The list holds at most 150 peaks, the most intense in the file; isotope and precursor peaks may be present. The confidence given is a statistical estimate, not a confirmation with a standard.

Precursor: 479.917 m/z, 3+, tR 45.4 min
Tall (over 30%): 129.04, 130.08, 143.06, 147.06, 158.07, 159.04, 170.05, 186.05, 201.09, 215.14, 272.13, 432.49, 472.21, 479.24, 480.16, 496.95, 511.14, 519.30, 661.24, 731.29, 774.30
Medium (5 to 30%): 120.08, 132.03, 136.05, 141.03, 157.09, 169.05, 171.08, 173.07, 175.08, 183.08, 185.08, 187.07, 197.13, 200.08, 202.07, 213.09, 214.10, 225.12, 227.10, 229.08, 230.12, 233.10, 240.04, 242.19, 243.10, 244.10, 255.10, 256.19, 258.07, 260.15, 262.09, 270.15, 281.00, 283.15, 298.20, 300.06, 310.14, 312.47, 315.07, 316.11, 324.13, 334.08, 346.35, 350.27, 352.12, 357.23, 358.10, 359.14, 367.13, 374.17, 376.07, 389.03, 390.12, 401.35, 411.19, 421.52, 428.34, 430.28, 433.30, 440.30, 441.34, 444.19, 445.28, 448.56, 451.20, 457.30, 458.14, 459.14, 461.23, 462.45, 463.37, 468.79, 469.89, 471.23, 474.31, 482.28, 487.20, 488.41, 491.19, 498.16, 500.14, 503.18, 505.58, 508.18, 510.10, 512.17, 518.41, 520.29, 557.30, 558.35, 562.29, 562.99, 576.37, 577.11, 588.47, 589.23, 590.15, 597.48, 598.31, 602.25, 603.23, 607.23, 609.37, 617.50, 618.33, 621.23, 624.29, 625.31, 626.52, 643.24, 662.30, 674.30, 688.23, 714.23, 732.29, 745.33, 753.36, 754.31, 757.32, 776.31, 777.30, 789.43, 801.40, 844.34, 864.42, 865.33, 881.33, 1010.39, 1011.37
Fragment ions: y1 = 147.06, y2 = 260.15, y3 = 374.17, y4 = 511.14, y5 = 624.29, y6 = 753.36, y7 = 881.33, y7^2 = 441.34, y8 = 1010.39, y9^2 = 562.29, b2 = 186.05, b3 = 315.07, b5 = 557.30, y1-H2O = 129.04, y5-NH3 = 607.23, a2 = 158.07, y4+i = 512.17, y6+i = 754.31, y8+i = 1011.37
Rank 1: NAELEQEIHNLK (99%)
Modified residues: none | Elemental formula: C61H100N18O22 | Monoisotopic mass: 1436.7260 Da | Share of listed intensity explained: 14% | Bond coverage: 10 of 11 | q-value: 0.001 | Observed mass: 1436.729 Da

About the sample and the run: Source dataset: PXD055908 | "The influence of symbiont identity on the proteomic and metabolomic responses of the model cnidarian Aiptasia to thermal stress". The sample was taken from Exaiptasia diaphana. Digested with trypsin. Spectra were recorded on Orbitrap Fusion Lumos using HCD fragmentation. Low-resolution MS/MS; allow 0.5 m/z on fragment masses.